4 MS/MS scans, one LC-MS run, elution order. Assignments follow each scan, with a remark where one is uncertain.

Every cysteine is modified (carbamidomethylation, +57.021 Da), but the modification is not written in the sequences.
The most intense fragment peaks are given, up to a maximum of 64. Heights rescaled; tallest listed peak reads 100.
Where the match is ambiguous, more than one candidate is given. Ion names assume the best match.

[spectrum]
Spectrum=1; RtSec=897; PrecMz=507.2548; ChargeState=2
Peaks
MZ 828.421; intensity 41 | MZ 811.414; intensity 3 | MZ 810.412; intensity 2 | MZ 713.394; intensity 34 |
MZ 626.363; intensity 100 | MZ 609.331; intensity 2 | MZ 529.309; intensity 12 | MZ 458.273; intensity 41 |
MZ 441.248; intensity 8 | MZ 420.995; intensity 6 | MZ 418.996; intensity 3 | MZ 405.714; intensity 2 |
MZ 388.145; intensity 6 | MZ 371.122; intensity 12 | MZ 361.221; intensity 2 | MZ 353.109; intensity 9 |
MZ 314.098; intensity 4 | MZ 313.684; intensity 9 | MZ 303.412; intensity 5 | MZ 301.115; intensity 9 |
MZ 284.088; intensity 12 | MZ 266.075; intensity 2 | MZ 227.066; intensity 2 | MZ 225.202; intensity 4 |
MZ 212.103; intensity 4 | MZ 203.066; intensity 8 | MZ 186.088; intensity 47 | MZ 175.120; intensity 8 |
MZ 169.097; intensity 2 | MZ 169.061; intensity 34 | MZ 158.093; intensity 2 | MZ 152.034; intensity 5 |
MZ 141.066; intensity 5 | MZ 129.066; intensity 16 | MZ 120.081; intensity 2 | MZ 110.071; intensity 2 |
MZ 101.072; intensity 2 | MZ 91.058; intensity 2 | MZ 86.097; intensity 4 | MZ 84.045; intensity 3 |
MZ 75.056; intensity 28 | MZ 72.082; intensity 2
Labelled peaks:
* 72.08 = imm(V)
* 84.05 = imm(Q-NH3)
* 101.07 = imm(Q)
* 158.09 = a2+
* 169.06 = b2-NH3+
* 169.10 = PA internal
* 175.12 = y1+
* 186.09 = b2+
* 203.07 = DS internal
* 284.09 = b3-NH3+
* 301.12 = b3+
* 313.68 = y6++
* 361.22 = y3+
* 371.12 = b4-NH3+
* 388.15 = b4+
* 405.71 = y8-H2O++
* 441.25 = y4-NH3+
* 458.27 = y4+
* 529.31 = y5+
* 609.33 = y6-NH3+
* 626.36 = y6+
* 713.39 = y7+
* 810.41 = y8-H2O+
* 828.42 = y8+
Peptide: GQDSPAPSVR (confidence 99%)
Mass error: +1.3 ppm; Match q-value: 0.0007

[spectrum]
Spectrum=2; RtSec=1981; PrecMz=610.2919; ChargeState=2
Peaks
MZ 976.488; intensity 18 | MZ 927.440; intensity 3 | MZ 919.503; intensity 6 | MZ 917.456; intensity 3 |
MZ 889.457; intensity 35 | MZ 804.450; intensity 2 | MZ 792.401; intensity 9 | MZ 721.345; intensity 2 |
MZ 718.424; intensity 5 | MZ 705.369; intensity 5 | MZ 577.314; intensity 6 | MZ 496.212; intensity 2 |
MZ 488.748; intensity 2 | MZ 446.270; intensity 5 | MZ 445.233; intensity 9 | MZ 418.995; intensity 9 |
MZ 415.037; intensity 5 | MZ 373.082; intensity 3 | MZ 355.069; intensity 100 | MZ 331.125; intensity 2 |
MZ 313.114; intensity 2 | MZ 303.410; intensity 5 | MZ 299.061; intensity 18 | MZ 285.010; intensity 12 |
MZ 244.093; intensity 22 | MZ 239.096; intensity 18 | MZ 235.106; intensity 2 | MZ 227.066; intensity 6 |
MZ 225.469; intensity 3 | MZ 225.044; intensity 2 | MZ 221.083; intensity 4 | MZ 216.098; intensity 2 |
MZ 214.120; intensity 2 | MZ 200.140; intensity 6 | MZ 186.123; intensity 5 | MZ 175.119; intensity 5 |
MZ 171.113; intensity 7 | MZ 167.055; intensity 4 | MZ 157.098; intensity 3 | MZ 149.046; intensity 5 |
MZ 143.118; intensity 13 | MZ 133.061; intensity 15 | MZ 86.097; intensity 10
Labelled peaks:
* 86.10 = imm(L/I)
* 175.12 = y1+
* 216.10 = a2+
* 227.07 = b2-NH3+
* 244.09 = b2+
* 313.11 = b3-H2O+
* 331.13 = b3+
* 445.23 = y8++
* 446.27 = y4+
* 488.75 = y9++
* 577.31 = y5+
* 705.37 = y6+
* 792.40 = y7+
* 889.46 = y8+
* 976.49 = y9+
Peptide: DQSPSQMASLR (confidence 99%)
Mass error: +2.4 ppm; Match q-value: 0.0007

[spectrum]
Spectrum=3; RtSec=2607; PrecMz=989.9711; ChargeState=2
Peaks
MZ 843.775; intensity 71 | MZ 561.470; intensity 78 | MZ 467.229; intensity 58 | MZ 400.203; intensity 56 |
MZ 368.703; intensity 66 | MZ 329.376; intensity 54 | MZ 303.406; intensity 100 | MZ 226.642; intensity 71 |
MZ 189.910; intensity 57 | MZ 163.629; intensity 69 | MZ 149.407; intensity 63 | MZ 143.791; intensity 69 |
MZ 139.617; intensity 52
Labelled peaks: none made
Peptide: unidentified

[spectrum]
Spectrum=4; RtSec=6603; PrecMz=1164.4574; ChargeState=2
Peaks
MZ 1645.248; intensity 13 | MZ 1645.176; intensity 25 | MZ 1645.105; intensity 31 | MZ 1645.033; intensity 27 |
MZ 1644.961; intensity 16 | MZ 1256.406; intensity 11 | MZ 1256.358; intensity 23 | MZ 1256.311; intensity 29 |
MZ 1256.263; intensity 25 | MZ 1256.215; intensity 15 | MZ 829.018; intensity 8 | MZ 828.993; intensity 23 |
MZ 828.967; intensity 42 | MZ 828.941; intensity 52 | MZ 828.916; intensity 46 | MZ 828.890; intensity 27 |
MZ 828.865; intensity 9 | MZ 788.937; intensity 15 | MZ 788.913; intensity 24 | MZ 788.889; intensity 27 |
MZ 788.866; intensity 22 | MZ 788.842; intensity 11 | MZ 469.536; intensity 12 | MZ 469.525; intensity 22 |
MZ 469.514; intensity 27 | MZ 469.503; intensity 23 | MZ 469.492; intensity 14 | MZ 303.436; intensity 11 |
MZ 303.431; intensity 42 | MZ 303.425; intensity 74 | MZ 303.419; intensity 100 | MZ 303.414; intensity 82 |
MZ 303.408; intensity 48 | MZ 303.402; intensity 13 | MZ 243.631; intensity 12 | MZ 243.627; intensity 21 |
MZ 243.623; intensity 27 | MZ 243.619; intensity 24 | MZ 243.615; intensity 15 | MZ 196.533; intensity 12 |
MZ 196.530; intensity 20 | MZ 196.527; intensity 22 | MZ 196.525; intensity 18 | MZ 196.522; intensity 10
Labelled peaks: none made
Peptide: unknown

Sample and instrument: The origin of the sample is Mus musculus. Recorded for this sample: strain: BV2; material: BV2 microglial cells lysate; time: 6 h. Protein cleavage by trypsin. Run on Q Exactive HF.